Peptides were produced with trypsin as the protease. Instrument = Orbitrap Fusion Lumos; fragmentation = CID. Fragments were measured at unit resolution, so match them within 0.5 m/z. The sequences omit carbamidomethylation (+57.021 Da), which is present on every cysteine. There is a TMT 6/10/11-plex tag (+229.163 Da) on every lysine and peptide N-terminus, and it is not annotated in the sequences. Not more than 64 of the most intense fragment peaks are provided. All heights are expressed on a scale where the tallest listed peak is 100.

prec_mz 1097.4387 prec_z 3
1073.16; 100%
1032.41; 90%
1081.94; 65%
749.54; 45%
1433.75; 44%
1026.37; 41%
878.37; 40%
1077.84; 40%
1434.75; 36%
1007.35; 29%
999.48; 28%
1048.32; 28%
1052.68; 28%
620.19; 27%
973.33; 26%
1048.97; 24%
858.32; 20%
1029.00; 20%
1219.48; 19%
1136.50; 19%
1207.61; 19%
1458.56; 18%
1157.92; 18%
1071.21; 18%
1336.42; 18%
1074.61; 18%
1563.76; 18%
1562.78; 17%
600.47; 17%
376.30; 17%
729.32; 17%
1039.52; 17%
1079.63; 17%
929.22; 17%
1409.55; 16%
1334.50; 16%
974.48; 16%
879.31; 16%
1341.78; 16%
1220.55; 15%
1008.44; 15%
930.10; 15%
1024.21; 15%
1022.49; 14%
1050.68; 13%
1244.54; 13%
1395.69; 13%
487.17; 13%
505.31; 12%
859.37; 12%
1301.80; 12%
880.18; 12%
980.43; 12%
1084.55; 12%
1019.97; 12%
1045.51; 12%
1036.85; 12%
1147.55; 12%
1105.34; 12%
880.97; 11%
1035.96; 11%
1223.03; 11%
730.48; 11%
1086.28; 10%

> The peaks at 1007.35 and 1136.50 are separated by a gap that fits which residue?
Measured gap 129.15 versus residue mass 129.04: a match to glutamate (E).

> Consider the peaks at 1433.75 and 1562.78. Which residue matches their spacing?
The two peaks differ by 129.03; this matches glutamate (E), residue mass 129.04.

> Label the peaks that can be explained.
376.30 is y1, 505.31 is y2, 600.47 is b4, 620.19 is y3, 729.32 is b5, 749.54 is y4, 858.32 is b6, 859.37 is b6 M+1, 878.37 is y5, 879.31 is y5 M+1, 929.22 is y12++, 973.33 is b7, 974.48 is b7 M+1, 1007.35 is y6, 1008.44 is y6 M+1, 1029.00 is b16-H3PO4++, 1077.84 is b16++, 1136.50 is y7, 1157.92 is b18-H3PO4++, 1219.48 is b9, 1220.55 is b9 M+1, 1334.50 is b10, 1433.75 is b11, 1434.75 is b11 M+1, 1562.78 is b12, 1563.76 is b12 M+1

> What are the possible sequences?
VSALEEDMDDVES[Phospho]S[Phospho]EEEEEEDEK (99%)

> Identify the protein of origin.
Pre-mRNA-splicing factor 38A (PRPF38A, Q8NAV1), residues 181 to 203.

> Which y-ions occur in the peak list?
y1, y2, y3, y4, y5, y6, y7 and y12.

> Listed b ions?
b4, b5, b6, b7, b9, b10, b11, b12 and b16.